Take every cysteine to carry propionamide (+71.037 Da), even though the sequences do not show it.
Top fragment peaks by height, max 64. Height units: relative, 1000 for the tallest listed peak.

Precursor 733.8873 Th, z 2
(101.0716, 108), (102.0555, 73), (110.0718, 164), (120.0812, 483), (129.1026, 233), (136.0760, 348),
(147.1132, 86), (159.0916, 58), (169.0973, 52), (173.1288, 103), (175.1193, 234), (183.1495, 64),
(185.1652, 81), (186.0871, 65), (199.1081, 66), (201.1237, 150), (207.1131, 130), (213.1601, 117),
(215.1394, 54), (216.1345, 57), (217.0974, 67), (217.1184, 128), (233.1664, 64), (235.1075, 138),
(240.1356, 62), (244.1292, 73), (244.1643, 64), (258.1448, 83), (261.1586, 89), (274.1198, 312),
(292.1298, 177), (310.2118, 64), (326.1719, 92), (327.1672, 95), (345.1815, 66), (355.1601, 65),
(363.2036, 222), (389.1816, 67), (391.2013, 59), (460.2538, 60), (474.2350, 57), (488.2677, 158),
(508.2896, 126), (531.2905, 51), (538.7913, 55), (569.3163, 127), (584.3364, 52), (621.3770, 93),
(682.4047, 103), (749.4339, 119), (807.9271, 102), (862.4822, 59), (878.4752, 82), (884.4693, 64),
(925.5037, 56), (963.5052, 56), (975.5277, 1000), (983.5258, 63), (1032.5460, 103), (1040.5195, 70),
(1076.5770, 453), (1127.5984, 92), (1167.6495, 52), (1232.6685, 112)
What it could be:
1) FSGVTPEQLGYIR [99%]
PTMs: none
Chemical formula: C67H103N17O20
Theoretical neutral mass: 1465.7565 Da
Share of listed intensity explained: 64%
Cleavages seen: 9 of 12
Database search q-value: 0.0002
Measured neutral mass: 1465.760 Da
Order not shown by the fragments: F1-S2, G10-I12
Marked peaks:
- imm(Q), 101.0716
- imm(E), 102.0555
- imm(F), 120.0812
- imm(Y), 136.0760
- int(VT-CO), 173.1288
- y1, 175.1193
- int(TP), 199.1081
- int(VT), 201.1237
- a2, 207.1131
- b2-H2O, 217.0974
- b2, 235.1075
- int(GVT-H2O), 240.1356
- int(SGV), 244.1292
- int(GVT), 258.1448
- b3-H2O, 274.1198
- b3, 292.1298
- int(PEQ), 355.1601
- a4, 363.2036
- b4, 391.2013
- b5-H2O, 474.2350
- y8^2, 488.2677
- y4, 508.2896
- y9^2, 538.7913
- y5, 621.3770
- y6, 749.4339
- y7, 878.4752
- y8, 975.5277
- y9, 1076.5770
- y11, 1232.6685

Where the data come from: The enzyme used for digestion was trypsin. Data acquired on Q Exactive.